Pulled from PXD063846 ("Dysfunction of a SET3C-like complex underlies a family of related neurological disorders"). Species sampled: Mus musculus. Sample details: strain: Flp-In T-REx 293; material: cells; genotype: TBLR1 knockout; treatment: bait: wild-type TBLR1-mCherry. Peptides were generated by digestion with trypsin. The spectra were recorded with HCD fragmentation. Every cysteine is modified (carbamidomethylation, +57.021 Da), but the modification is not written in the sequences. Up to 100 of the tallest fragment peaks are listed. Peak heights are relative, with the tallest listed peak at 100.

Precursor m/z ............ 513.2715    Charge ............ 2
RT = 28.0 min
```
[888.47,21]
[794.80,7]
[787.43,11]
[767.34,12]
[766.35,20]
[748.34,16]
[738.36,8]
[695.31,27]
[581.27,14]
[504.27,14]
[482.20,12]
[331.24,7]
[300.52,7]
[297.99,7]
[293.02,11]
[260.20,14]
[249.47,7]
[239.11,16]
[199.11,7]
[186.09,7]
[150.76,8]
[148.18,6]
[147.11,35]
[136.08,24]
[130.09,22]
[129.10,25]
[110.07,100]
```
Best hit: HTNEVNAIK - 99%
Mods: none
Theoretical neutral mass: 1024.5302 Da
Error: -1.7 ppm
Peptide ends: one end was not made by the enzyme
Fragment matches: imm H = 110.07 | y1-H2O = 129.10 | y1-NH3 = 130.09 | y1 = 147.11 | int(NA) = 186.09 | b2 = 239.11 | y2 = 260.20 | y3 = 331.24 | b4 = 482.20 | prec-H2O++ = 504.27 | b5 = 581.27 | b6 = 695.31 | a7 = 738.36 | b7-H2O = 748.34 | b7 = 766.35 | y7 = 787.43 | y8 = 888.47